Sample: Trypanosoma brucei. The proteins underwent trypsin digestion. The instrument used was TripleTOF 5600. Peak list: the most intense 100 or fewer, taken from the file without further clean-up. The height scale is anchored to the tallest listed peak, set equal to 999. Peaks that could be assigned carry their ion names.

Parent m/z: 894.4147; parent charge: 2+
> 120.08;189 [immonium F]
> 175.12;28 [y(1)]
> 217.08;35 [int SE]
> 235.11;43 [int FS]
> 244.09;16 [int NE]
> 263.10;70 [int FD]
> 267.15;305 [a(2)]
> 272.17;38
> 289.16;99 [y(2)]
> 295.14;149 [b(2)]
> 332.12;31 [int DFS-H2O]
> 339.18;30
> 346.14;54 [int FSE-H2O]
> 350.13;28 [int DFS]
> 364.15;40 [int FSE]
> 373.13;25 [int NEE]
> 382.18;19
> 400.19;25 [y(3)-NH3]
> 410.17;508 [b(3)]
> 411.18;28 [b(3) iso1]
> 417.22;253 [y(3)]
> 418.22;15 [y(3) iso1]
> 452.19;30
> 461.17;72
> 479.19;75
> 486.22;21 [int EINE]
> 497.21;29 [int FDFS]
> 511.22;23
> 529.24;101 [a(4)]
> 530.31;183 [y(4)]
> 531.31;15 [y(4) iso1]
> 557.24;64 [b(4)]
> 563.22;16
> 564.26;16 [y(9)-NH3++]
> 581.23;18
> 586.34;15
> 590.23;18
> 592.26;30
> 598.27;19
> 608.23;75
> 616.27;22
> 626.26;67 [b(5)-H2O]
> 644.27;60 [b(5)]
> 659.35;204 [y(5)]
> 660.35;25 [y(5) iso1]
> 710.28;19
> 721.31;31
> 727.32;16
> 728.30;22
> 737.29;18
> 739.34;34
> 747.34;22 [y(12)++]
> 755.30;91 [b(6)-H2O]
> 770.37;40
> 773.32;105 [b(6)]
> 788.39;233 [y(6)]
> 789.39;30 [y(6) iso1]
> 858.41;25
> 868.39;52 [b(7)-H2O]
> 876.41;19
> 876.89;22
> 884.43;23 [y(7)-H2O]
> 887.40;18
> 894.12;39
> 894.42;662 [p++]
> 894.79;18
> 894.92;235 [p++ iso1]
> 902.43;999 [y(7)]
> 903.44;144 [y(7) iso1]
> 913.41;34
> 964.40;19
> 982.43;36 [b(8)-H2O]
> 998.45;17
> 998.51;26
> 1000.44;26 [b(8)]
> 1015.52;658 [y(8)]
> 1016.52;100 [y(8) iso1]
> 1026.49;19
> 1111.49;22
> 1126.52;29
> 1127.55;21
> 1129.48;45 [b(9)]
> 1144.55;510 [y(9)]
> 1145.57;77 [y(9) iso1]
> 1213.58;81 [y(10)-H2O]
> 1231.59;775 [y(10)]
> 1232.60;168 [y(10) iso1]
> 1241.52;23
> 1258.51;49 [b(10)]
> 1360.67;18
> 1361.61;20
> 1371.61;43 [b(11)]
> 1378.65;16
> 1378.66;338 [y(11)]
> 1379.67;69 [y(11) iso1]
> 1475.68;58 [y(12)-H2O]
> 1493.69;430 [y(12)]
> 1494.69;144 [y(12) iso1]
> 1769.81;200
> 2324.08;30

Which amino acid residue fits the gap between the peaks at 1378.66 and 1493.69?
Taking the difference yields 115.03, in agreement with aspartate (D), residue mass 115.03.

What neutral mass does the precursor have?
Subtract 1.00728 from the m/z and multiply the result by 2: 1786.815 Da.

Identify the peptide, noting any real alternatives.
FFDFSEINEEIQNR (confidence 99%)

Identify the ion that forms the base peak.
m/z 902.43 is identified as y(7), representing the last 7 residues (NEEIQNR), charge 1+.

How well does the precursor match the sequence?
The expected m/z is 894.4154, making the error -0.8 ppm.